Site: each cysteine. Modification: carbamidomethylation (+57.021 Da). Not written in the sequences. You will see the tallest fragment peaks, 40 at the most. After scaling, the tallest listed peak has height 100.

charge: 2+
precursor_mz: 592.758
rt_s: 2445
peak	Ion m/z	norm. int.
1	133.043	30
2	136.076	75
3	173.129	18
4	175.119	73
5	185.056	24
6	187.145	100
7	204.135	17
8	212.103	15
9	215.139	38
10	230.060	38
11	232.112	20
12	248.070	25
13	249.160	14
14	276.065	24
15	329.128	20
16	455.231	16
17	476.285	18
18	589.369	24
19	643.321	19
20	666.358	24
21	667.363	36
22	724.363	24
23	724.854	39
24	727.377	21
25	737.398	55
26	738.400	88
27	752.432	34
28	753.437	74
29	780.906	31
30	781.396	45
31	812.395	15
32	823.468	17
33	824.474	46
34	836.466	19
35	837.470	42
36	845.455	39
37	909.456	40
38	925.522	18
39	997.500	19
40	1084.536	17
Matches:
  CDPNFSM(+15.99)IGK (0.90)
Theoretical neutral mass: 1183.5002 Da | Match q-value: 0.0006 | Species: Zalophus californianus | Neutral mass: 1183.501 Da | Order not fixed by the main ion series: C1-D2, N4-I8, G9-K10
Marked peaks:
- 909.46: y8
- 845.46: y8-CH4SO
- 133.04: a1
- 248.07: a2
- 276.07: b2
- 204.14: y2
- 455.23: y8++
- 812.40: y7

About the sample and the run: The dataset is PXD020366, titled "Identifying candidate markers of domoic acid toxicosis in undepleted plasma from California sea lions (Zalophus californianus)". The biological source of the sample is Zalophus californianus. Experimental condition: material: plasma, undepleted. The sample was digested using trypsin. Analysis was carried out on Orbitrap Fusion Lumos.